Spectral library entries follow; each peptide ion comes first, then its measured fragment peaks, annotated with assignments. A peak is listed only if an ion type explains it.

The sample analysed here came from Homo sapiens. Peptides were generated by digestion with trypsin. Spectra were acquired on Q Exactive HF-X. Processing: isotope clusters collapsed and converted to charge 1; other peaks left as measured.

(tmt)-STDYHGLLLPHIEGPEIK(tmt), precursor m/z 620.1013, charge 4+
110.071(999) imm H
136.076(143) imm Y
207.125(155) int. PH-CO
227.103(54) int. PE
230.171(667) tag ion
235.120(224) int. PH
301.130(59) int. YH
348.204(55) int. LPH
376.277(599) y1
489.361(231) y2
533.278(581) b3
618.404(64) y3
696.342(246) b4
715.457(168) y4
772.479(244) y5
833.401(243) b5
883.513(55) y6-H2O
890.422(703) b6
901.522(170) y6
975.512(198) a7
1003.507(633) b7
1014.606(70) y7
1088.596(103) a8
1116.591(613) b8
1229.675(225) b9
Confidence in the match: 99%

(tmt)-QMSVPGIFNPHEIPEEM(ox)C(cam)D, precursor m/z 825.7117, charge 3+
110.072(203) imm H
120.081(509) imm F
133.043(366) imm C(cam)
155.082(133) int. PG
199.108(116) int. PE-CO
207.125(271) int. PH-CO
227.103(183) int. PE
230.171(644) tag ion
235.120(444) int. PH
267.110(115) int. HE
268.167(113) int. PGI
276.066(185) y2-H2O
294.077(641) y2
356.147(184) int. PEE
358.230(228) b1
364.163(310) int. PHE
489.271(191) b2
529.279(166) int. PGIFN
558.293(127) b3-H2O
576.303(577) b3
647.378(204) a4
657.360(199) b4-H2O
675.372(999) b4
829.447(386) b6
942.531(402) b7
1089.601(192) b8
1203.644(479) b9
1409.762(128) a11
1420.730(205) b11-NH3
1437.756(245) b11
1566.800(467) b12
1679.882(132) b13
Confidence in the match: 99%